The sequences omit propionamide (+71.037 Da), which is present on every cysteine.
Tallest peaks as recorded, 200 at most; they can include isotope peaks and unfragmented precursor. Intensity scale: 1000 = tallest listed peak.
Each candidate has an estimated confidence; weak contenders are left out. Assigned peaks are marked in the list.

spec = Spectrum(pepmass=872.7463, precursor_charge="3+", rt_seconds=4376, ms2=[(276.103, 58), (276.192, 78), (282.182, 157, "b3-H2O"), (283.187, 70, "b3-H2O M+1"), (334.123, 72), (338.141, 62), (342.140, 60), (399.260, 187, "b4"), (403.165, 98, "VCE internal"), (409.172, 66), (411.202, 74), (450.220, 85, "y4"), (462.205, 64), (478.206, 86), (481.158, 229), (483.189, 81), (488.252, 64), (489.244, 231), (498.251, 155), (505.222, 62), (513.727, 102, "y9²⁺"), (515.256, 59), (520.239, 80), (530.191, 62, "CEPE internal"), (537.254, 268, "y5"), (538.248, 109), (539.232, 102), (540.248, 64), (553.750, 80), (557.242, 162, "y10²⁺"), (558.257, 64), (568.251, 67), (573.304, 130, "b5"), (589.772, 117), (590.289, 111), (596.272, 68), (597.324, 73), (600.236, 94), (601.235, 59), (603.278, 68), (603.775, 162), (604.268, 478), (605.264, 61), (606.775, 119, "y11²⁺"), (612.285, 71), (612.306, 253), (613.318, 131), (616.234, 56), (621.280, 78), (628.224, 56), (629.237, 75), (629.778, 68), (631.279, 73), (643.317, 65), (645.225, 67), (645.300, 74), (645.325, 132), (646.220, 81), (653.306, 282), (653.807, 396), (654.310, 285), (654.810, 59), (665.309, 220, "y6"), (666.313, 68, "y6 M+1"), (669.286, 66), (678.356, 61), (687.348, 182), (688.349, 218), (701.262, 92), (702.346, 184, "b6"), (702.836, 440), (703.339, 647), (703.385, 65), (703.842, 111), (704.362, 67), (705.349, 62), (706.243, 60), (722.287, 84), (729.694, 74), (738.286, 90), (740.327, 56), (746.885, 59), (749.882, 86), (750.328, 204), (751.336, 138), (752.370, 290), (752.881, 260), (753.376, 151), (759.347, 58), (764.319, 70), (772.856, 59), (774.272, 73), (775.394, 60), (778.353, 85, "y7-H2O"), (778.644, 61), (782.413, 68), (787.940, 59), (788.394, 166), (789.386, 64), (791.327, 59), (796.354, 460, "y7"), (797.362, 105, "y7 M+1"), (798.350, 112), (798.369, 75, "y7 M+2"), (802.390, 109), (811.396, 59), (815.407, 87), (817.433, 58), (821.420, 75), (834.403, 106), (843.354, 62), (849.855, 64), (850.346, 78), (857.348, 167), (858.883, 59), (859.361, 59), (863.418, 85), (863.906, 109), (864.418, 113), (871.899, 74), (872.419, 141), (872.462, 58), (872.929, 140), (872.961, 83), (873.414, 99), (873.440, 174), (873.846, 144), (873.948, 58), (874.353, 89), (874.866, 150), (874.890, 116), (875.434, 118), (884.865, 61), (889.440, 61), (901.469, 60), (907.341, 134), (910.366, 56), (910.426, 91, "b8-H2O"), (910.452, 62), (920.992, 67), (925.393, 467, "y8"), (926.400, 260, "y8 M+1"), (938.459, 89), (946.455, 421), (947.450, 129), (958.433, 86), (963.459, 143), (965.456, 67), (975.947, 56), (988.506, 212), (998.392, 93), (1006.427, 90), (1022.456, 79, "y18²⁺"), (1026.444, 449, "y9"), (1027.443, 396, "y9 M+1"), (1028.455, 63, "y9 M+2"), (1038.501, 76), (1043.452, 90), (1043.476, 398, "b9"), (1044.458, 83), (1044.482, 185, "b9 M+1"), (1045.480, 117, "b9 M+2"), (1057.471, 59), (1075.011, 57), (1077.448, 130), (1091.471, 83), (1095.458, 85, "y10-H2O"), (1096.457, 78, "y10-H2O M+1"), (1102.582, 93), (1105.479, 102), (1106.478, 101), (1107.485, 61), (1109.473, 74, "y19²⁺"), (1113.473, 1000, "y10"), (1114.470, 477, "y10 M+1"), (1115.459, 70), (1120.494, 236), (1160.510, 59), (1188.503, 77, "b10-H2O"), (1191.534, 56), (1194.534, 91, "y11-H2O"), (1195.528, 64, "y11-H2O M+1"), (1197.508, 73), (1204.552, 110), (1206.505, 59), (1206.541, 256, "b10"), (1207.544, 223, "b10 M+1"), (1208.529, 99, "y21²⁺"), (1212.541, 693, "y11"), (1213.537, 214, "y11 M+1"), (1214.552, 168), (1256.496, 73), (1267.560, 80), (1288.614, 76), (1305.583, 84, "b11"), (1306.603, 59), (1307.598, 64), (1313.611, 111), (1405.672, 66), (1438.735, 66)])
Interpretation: VTVVCEPEDYVVVSTEMQSSESK - very strong
Chemical formula: C110H178N26O43S2
Calculated mass: 2615.1983 Da
Backbone bonds with an ion: 15 of 22
Source protein: Bifunctional purine biosynthesis protein ATIC (ATIC, P31939)
Location: 142-164
Organism: Homo sapiens
Precursor neutral mass: 2615.217 Da

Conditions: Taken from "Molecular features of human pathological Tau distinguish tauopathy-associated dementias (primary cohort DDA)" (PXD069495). The biological source of the sample is Homo sapiens. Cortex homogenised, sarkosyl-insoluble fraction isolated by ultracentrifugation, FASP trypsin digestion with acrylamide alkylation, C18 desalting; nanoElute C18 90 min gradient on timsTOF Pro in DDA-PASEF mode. Conditions of this sample: material: cerebral cortex; clinical group: chronic traumatic encephalopathy; extract: sarkosyl-insoluble fraction. Digestion of the proteins employed trypsin. The experiment used timsTOF Pro as its mass spectrometer.